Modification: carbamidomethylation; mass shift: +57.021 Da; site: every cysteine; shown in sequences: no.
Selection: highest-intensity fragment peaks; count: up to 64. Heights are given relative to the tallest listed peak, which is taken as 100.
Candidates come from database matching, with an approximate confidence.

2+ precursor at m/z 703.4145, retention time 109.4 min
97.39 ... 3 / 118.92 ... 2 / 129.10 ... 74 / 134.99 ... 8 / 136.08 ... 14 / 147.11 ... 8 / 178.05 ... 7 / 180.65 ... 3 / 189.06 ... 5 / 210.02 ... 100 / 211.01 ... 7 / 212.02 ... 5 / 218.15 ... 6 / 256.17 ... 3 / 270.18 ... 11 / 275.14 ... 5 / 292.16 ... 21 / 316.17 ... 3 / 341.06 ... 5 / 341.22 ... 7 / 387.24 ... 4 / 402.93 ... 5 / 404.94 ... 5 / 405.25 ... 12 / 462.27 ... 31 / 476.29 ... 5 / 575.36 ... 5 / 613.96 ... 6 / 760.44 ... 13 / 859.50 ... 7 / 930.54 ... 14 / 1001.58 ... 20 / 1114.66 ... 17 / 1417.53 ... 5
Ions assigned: 147.11: y1, 218.15: y2, 462.27: y4, 575.36: y5, 760.44: y7, 859.50: y8, 930.54: y9, 1001.58: y10, 1114.66: y11, 292.16: b2, 405.25: b3, 476.29: b4, 129.10: y1-H2O, 275.14: b2-NH3, 387.24: b3-H2O, 256.17: int. LAA, 316.17: int. PFA, 136.08: imm(Y)
Suggested sequence: YKLAAVANLPFAK [near certain]
PTMs: none | Precursor error: +1.1 ppm | Residues whose order the peaks leave open: Y1-K2, A7-N8, P10-F11

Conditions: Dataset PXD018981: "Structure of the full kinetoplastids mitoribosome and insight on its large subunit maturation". Species listed for the study: Leishmania tarentolae and Trypanosoma cruzi cruzi. Enzyme: trypsin. The experiment used Q Exactive as its mass spectrometer.